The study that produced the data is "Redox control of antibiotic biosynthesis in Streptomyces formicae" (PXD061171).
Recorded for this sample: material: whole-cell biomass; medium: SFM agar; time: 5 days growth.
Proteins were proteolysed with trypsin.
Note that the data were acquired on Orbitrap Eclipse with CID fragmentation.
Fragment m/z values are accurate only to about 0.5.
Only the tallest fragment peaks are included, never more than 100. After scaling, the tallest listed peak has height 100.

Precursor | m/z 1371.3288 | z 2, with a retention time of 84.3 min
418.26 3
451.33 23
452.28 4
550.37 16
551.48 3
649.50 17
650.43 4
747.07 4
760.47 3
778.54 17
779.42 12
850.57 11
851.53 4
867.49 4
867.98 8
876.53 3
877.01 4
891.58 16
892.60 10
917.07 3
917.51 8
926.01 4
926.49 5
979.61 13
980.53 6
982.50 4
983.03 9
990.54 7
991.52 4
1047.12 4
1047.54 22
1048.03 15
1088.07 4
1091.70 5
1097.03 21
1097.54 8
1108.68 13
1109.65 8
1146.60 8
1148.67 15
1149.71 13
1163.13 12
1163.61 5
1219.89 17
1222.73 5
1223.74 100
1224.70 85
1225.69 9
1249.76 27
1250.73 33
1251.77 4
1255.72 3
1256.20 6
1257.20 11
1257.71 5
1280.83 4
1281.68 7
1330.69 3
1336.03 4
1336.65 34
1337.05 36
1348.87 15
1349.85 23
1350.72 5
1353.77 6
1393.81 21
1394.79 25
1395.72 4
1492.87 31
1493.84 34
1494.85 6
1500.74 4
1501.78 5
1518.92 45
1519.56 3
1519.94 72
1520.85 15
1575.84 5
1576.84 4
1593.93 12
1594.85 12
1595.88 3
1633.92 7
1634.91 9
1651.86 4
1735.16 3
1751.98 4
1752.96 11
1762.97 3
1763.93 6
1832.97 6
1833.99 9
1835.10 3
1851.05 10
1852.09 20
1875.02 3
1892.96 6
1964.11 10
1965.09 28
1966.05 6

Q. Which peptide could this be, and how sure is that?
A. (+304.21)-IK(+304.21)EEDGIVTGTVIEVVK(+304.21) (high)

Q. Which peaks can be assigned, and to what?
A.
- b1, 418.26
- y1, 451.33
- y1+i, 452.28
- y2, 550.37
- y2+i, 551.48
- y3, 649.50
- y3+i, 650.43
- y4-H2O, 760.47
- y4, 778.54
- b2, 850.57
- b2+i, 851.53
- y5, 891.58
- y5+i, 892.60
- b3, 979.61
- b3+i, 980.53
- y6, 990.54
- y6+i, 991.52
- b4, 1108.68
- b4+i, 1109.65
- y8, 1148.67
- y8+i, 1149.71
- y16(2+), 1163.13
- b5, 1223.74
- b5+i, 1224.70
- y9, 1249.76
- b6, 1280.83
- y10, 1348.87
- b7, 1393.81
- b8, 1492.87
- b8+i, 1493.84
- y12, 1518.92
- b9-H2O, 1575.84
- b9, 1593.93
- b9+i, 1594.85
- b11, 1751.98
- y14, 1762.97
- b12-H2O, 1832.97
- b12-NH3, 1833.99
- b12-NH3+i, 1835.10
- b12, 1851.05
- y15-NH3, 1875.02
- b13, 1964.11